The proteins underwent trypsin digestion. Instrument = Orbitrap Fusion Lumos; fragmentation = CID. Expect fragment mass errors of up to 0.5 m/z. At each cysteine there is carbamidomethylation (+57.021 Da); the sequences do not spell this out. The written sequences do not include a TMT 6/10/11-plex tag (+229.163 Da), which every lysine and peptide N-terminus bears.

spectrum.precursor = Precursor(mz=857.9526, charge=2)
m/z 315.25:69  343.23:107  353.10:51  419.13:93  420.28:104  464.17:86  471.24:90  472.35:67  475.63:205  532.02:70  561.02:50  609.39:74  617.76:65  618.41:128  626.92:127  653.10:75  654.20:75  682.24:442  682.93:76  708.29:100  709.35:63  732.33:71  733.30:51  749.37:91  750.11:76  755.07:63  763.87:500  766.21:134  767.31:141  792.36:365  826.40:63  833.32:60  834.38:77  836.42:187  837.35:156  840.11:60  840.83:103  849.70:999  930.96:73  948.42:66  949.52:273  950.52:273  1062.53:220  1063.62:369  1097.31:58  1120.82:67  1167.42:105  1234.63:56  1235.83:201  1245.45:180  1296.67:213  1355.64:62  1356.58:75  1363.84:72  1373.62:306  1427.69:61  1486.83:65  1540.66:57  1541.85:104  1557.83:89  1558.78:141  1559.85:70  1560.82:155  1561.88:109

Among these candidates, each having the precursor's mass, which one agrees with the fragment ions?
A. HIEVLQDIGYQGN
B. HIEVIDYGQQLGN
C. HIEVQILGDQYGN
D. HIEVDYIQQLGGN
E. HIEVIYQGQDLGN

Select C (HIEVQILGDQYGN).

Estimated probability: 99%
Peak annotations: 353.10: y3, 464.17: y4-NH3, 609.39: b3, 653.10: y6, 682.24: b10²⁺, 708.29: b4, 749.37: y7-NH3, 763.87: b11²⁺, 766.21: y7, 792.36: b12²⁺, 836.42: b5, 849.70: precursor-NH3²⁺, 949.52: b6, 1062.53: b7, 1234.63: b9, 1235.83: y11